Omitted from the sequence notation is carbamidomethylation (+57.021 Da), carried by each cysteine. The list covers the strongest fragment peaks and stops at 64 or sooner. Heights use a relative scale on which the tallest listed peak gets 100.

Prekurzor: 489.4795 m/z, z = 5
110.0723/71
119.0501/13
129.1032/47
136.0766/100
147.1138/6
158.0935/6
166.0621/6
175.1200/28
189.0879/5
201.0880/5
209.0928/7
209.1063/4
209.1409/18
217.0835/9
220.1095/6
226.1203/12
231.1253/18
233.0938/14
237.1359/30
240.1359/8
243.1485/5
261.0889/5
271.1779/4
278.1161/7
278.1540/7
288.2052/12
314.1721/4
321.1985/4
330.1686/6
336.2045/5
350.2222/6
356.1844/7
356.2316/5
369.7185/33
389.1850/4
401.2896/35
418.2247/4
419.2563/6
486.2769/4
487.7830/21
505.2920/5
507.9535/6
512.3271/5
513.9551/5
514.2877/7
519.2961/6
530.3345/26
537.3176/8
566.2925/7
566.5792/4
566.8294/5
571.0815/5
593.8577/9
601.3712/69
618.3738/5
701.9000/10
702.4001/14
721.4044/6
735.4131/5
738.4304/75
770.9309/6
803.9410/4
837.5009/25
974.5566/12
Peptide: YNKLKEKHSELVHVHAELLR
Match probability: 99%
Could also be: none found
Chemical formula: C110H179N33O30 | Theoretical neutral mass: 2442.3496 Da | Precursor mass error: +4.7 ppm | Explained intensity: 78% | Bond coverage: 14 of 19 | Species: Homo sapiens | Order not fixed by the main ion series: Y1-N2, K3-L4, K5-K7, S9-E10
Ions assigned: 110.0723: imm. H, 136.0766: imm. Y, 158.0935: y1-17, 175.1200: y1, 189.0879: int(SE-28), 201.0880: int(AE), 209.1063: int(HA), 209.1409: int(VH-28), 217.0835: int(SE), 237.1359: int(VH), 243.1485: int(NK), 261.0889: b2-17, 271.1779: y2-17, 278.1161: b2, 288.2052: y2, 314.1721: int(AEL), 330.1686: int(SEL), 336.2045: int(VHV), 350.2222: int(LVH), 356.2316: int(NKL), 369.7185: y6^2, 389.1850: b3-17, 401.2896: y3, 419.2563: y7^2, 487.7830: y8^2, 512.3271: y4-18, 513.9551: y13^3, 514.2877: y13^3 iso1, 519.2961: b4, 530.3345: y4, 537.3176: y9^2, 593.8577: y10^2, 601.3712: y5, 701.9000: y12^2, 702.4001: y12^2 iso1, 721.4044: y6-17, 735.4131: b12^2, 738.4304: y6, 803.9410: b13^2, 837.5009: y7, 974.5566: y8

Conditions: Source organism: Homo sapiens. Enzyme: trypsin. Ion dissociation was performed by HCD.